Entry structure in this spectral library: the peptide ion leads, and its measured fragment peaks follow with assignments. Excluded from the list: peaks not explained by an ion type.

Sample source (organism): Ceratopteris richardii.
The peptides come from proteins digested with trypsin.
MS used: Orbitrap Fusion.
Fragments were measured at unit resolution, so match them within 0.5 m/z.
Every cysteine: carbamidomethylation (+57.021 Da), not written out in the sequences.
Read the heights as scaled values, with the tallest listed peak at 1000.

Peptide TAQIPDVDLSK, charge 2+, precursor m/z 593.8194
301.11 [176] = b3
386.26 [90] = a4
396.29 [26] = b4-H2O
414.21 [275] = b4
415.30 [33] = b4 13C
462.29 [27] = y4
463.21 [11] = y4 13C
498.88 [159] = y9-H2O 2+
507.93 [345] = y9 2+
584.99 [108] = p-H2O 2+
725.49 [27] = b7
726.43 [13] = b7 13C
773.37 [1000] = y7
774.34 [344] = y7 13C
886.43 [198] = y8
887.42 [78] = y8 13C
1014.48 [53] = y9
1015.48 [33] = y9 13C
How sure: very strong, 99%

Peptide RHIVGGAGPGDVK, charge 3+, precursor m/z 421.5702
246.16 [375] = y2
253.60 [337] = b4 2+
286.85 [205] = y6 2+
310.76 [188] = b6 2+
346.34 [323] = b7 2+
374.68 [324] = b8 2+
379.13 [88] = y9 2+ or a3
407.13 [526] = b3
506.35 [151] = b4
509.39 [1000] = b11 2+
515.16 [191] = y5
558.81 [74] = b12 2+
563.30 [178] = b5
572.16 [312] = y6
573.34 [133] = y6 13C
643.38 [92] = y7
700.29 [121] = y8
757.34 [466] = y9
758.34 [225] = y9 13C
How sure: very strong, 99%

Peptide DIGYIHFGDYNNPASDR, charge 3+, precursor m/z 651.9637
229.12 [63] = b2
545.28 [196] = y5
546.30 [73] = y5 13C
591.32 [33] = b10 2+
659.34 [28] = y6
696.59 [88] = b12-H2O 2+ or y12 2+
705.41 [159] = b12 2+
753.55 [97] = y13 2+
773.48 [73] = y7
854.76 [145] = y15-H2O 2+ or y15-NH3 2+
863.57 [1000] = y15 2+
How sure: very strong, 99%